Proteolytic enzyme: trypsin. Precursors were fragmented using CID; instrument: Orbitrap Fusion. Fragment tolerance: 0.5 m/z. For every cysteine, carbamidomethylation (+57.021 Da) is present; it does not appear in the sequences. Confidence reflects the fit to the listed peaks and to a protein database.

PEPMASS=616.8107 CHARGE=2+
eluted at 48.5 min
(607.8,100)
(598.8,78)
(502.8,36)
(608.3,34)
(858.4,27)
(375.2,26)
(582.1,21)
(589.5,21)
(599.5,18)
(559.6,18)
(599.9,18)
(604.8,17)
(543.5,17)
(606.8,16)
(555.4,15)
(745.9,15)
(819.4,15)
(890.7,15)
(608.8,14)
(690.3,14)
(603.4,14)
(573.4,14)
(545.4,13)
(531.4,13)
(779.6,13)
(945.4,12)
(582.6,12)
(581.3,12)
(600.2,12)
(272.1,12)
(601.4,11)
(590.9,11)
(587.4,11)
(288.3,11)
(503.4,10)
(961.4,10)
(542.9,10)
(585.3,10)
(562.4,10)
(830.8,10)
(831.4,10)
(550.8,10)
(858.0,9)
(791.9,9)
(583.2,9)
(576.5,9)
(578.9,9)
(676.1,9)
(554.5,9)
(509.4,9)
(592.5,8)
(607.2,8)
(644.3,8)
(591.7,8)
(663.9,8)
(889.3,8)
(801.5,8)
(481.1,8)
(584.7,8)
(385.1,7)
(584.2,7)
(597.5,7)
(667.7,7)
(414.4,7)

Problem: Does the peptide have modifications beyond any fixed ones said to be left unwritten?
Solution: Yes, it carries acetylation on the N-terminus.

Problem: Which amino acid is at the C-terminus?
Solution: R, arginine.

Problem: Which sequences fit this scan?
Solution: [Acetyl]-SAAAAETDVSLR
P(correct): 0.99
Runners-up: none

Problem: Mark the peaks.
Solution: 607.8 [prec-18(2+)]; 858.4 [b(9)]; 375.2 [y(3)]; 589.5 [y(5)]; 543.5 [b(6) or y(11)-18(2+)]; 819.4 [y(7)]; 890.7 [y(8)]; 690.3 [y(6)]; 945.4 [b(10)]; 272.1 [b(3)]; 288.3 [y(2)]; 961.4 [y(9)]; 644.3 [b(7)]; 801.5 [y(7)-18]; 414.4 [b(5)]